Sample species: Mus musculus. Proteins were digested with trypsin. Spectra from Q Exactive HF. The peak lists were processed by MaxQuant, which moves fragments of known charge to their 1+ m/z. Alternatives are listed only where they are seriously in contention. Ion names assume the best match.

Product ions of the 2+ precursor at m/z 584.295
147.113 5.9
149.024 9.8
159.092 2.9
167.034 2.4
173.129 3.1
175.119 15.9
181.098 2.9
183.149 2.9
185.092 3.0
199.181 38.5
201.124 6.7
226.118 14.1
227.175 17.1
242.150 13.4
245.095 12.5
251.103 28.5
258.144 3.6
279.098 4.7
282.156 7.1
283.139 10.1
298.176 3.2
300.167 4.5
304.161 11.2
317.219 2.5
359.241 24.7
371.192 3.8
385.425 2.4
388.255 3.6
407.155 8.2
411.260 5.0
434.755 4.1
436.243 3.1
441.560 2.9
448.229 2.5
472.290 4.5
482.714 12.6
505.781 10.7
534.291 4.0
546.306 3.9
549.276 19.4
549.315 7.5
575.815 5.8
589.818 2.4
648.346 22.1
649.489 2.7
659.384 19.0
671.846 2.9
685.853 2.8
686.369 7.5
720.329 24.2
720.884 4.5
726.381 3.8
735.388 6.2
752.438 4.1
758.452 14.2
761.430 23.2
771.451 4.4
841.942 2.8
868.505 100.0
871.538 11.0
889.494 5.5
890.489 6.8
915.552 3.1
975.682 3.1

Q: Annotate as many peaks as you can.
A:
m/z 159.092: W immonium
m/z 175.119: y(1)
m/z 251.103: a(2)
m/z 279.098: b(2)
m/z 407.155: b(3)
m/z 436.243: y(7)-H2O 2+
m/z 448.229: y(3)
m/z 549.276: y(4)
m/z 648.346: y(5)
m/z 761.430: y(6)
m/z 889.494: y(7)

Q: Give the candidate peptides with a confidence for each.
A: DYQLVTWSR (prob. 99%)

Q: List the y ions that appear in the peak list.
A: y1, y3, y4, y5, y6 and y7.

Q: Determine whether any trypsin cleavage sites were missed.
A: No, none.

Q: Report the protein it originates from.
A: GATOR2 complex protein WDR59 (Wdr59, Q8C0M0), residues 299 to 307.